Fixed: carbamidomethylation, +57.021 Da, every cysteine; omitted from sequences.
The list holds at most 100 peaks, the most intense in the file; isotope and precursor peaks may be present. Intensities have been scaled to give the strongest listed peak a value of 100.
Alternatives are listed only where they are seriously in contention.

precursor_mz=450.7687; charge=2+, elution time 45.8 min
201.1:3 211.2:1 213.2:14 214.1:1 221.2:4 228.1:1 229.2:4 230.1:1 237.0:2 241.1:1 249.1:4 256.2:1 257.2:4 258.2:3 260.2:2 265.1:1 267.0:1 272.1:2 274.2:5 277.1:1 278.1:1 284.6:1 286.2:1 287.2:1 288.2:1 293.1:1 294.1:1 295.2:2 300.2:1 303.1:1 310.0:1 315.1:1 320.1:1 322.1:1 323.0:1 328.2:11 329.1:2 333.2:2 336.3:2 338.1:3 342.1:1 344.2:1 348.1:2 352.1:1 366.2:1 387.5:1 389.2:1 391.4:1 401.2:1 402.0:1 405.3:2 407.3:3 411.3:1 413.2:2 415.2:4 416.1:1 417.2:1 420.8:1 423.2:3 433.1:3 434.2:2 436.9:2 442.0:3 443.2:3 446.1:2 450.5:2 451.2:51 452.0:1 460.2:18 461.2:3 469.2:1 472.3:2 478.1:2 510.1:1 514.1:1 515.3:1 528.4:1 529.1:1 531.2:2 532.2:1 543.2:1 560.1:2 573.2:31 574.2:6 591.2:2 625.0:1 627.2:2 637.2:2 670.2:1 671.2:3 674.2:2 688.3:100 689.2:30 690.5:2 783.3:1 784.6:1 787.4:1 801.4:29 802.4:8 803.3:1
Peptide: VLDLWVR - 99%
Precursor error: -0.0 ppm; Explained intensity: 58%; From protein: Polyketide synthase PksL (pksL, Q05470); Residues: 2497-2503; Protein's organism: Bacillus subtilis; Neutral mass: 899.523 Da
Interpreted peaks:
ion	m/z
b2+	213.2
y2-NH3+	257.2
y2+	274.2
b3+	328.2
a4+	413.2
b4-H2O+	423.2
y3+	460.2
y3+ 13C	461.2
y4+	573.2
y4+ 13C	574.2
y5-NH3+	671.2
y5+	688.3
y5+ 13C	689.2
y6+	801.4
y6+ 13C	802.4

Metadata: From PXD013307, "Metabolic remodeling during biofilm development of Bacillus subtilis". Sample origin: Bacillus subtilis subsp. subtilis NCIB 3610 = ATCC 6051 = DSM 10. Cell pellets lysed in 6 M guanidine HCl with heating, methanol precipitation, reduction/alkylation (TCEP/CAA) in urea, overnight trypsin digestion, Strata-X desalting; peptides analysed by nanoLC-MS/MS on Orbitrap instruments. Recorded for this sample: strain: NCIB 3610; material: pellicle biofilm cells; time: 32 h. Cleaved with trypsin. Fragmented using HCD. Low-resolution MS/MS; allow 0.5 m/z on fragment masses.